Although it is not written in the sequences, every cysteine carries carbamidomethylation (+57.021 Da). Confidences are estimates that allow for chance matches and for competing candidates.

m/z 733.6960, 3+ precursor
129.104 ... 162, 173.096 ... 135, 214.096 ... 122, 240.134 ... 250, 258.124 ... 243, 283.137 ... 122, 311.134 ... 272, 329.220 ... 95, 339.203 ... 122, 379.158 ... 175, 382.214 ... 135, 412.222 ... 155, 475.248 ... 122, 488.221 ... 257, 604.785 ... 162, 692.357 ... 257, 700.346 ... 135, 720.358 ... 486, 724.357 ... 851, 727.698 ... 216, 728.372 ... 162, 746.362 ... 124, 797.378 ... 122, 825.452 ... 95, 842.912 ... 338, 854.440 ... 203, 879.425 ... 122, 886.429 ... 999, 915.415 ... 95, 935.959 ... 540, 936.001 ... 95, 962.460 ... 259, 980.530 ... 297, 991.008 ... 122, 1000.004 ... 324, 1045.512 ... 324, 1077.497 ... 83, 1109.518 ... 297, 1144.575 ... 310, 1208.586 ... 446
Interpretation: EAGAVSATQM[Oxidation]EKPTSPSVQKH (90%)
Modifications: oxidation on M10 | Precursor mass error: +1.1 ppm | Bond coverage: 6 of 20 | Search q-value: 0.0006 | Protein match: Membrane cofactor protein (LOC100736569, A0A8D1VQH9) | Organism: Sus scrofa | Precursor neutral mass: 2198.066 Da
Peak labels:
129.104 ... 162 = none, 173.096 ... 135 = none, 214.096 ... 122 = none, 240.134 ... 250 = none, 258.124 ... 243 = none, 283.137 ... 122 = none, 311.134 ... 272 = b4-H2O, 329.220 ... 95 = none, 339.203 ... 122 = none, 379.158 ... 175 = none, 382.214 ... 135 = none, 412.222 ... 155 = y3, 475.248 ... 122 = none, 488.221 ... 257 = none, 604.785 ... 162 = none, 692.357 ... 257 = none, 700.346 ... 135 = none, 720.358 ... 486 = none, 724.357 ... 851 = none, 727.698 ... 216 = prec-H2O 3+, 728.372 ... 162 = none, 746.362 ... 124 = none, 797.378 ... 122 = b9-H2O, 825.452 ... 95 = none, 842.912 ... 338 = y15 2+, 854.440 ... 203 = none, 879.425 ... 122 = none, 886.429 ... 999 = y16 2+, 915.415 ... 95 = none, 935.959 ... 540 = y17 2+, 936.001 ... 95 = none, 962.460 ... 259 = y18-H2O 2+, 980.530 ... 297 = y9, 991.008 ... 122 = y19-H2O 2+, 1000.004 ... 324 = y19 2+, 1045.512 ... 324 = none, 1077.497 ... 83 = none, 1109.518 ... 297 = none, 1144.575 ... 310 = none, 1208.586 ... 446 = none

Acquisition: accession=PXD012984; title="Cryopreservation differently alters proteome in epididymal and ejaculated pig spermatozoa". The sample was prepared from Sus scrofa domesticus. Experimental condition: material: spermatozoa. Digestion was done with trypsin. Spectra from TripleTOF 5600.